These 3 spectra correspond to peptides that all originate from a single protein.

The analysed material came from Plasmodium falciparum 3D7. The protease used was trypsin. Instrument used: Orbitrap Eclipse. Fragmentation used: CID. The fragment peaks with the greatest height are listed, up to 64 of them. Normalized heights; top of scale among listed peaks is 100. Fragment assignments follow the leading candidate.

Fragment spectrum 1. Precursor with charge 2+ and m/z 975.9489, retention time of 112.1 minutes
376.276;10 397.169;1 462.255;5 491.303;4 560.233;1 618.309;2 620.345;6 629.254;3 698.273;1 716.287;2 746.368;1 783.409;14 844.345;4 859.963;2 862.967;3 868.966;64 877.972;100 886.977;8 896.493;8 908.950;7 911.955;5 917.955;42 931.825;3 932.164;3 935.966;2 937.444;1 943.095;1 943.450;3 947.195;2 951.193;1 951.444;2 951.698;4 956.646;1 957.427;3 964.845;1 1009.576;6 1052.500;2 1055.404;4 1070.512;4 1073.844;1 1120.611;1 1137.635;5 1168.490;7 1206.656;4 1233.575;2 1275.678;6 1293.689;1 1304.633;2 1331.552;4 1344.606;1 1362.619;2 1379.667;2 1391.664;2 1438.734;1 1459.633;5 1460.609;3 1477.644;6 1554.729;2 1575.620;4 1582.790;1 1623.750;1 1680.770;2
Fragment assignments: 376.276 y1 +K[TMT6plex] | 491.303 y2 +D | 620.345 y3 +E | 783.409 y4 +Y | 896.493 y5 +L | 1009.576 y6 +L | 1137.635 y7 +Q | 1304.633 y8 +S[Phospho] | 1391.664 y9 +S | 1554.729 y10 +Y | 397.169 b1 +[TMT6plex]-S[Phospho] | 560.233 b2 +Y | 1055.404 b6 | 1168.490 b7 +L | 1331.552 b8 +Y | 1575.620 b10 +ED | 1120.611 y7-NH3 | 1206.656 y8-H3PO4 | 1293.689 y9-H3PO4 | 462.255 b2-H3PO4 | 629.254 b3-H2O | 716.287 b4-H3PO4 | 844.345 b5-H3PO4 | 957.427 b6-H3PO4 | 1070.512 b7-H3PO4 | 1233.575 b8-H3PO4 | 1362.619 b9-H3PO4 | 1477.644 b10-H3PO4
Proposed sequence: [TMT6plex]-S[Phospho]YSS[Phospho]QLLYEDK[TMT6plex], 95%

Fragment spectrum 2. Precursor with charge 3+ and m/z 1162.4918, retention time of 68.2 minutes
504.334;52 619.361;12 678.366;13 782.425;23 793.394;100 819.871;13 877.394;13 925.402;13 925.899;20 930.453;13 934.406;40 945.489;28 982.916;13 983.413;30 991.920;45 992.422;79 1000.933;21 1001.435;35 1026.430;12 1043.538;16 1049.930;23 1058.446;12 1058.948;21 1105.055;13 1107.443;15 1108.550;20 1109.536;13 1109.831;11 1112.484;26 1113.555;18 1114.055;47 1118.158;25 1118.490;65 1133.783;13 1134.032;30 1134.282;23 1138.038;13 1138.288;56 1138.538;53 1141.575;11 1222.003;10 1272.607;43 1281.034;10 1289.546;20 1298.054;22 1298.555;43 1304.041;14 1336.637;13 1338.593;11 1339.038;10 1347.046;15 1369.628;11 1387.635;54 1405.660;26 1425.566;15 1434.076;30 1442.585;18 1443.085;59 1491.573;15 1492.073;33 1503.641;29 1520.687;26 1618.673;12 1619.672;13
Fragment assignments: 504.334 y2 +QK[TMT6plex] | 619.361 y3 +D | 782.425 y4 +Y | 945.489 y5 +Y | 1108.550 y6 +Y | 1336.637 y8 +NN | 1503.641 y9 +S[Phospho] | 1618.673 y10 +D | 1049.930 y14++ | 1107.443 y15++ +D | 1347.046 y19++ | 678.366 b4 | 793.394 b5 +D | 930.453 b6 +H | 1043.538 b7 +L | 1272.607 b9 +ND | 1387.635 b10 +D | 819.871 b12++ +HN | 934.406 b14++ +ND | 991.920 b15++ +D | 1491.573 b22++ | 1405.660 y9-H3PO4 | 1520.687 y10-H3PO4 | 1000.933 y14-H3PO4++ | 1058.446 y15-H3PO4++ | 1298.054 y19-H3PO4++ | 1369.628 b10-H2O | 925.402 b14-H2O++ | 925.899 b14-NH3++ | 982.916 b15-H2O++ | 983.413 b15-NH3++ | 1026.430 b16-H3PO4++ | 1222.003 b19-H3PO4++ | 1442.585 b22-H3PO4++ | 992.422 b15++ iso1 | 1001.435 y14-H3PO4++ iso1 | 1058.948 y15-H3PO4++ iso1 | 1298.555 y19-H3PO4++ iso1 | 1443.085 b22-H3PO4++ iso1 | 1492.073 b22++ iso1 | 1619.672 y10 iso1
Proposed sequence: [TMT6plex]-GVYEDHLNDDHNNDDS[Phospho]NNYYYDQK[TMT6plex], 99%

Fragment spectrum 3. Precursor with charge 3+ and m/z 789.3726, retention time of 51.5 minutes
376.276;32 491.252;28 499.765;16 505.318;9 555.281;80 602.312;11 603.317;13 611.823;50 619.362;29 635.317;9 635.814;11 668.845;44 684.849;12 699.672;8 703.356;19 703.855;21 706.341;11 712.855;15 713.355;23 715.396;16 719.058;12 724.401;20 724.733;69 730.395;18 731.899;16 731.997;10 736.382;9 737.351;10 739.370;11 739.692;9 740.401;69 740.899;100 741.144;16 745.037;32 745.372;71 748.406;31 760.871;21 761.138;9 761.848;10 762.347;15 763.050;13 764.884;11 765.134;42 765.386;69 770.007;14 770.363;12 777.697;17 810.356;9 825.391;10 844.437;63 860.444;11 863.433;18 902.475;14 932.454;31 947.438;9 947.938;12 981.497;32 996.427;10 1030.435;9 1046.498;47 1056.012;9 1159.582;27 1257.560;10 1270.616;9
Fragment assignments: 376.276 y1 +K[TMT6plex] | 505.318 y2 +E | 619.362 y3 +N | 748.406 y4 +E | 863.433 y5 +D | 1030.435 y6 +S[Phospho] | 1257.560 y8 +LN | 761.848 y10++ +HQ | 602.312 b4 | 715.396 b5 +L | 844.437 b6 +E | 981.497 b7 +H | 491.252 b7++ | 555.281 b8++ +Q | 611.823 b9++ +L | 668.845 b10++ +N | 730.395 y4-H2O | 932.454 y6-H3PO4 | 1046.498 y7-H3PO4 | 1159.582 y8-H3PO4 | 712.855 y10-H3PO4++ | 703.356 b11-H3PO4++ | 760.871 b12-H3PO4++ | 825.391 b13-H3PO4++ | 703.855 b11-H3PO4++ iso1 | 713.355 y10-H3PO4++ iso1 | 762.347 y10++ iso1
Proposed sequence: [TMT6plex]-SGNNLEHQLNS[Phospho]DENEK[TMT6plex], 99%

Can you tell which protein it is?
Uncharacterized protein (PF3D7_0504800, C0H4C4).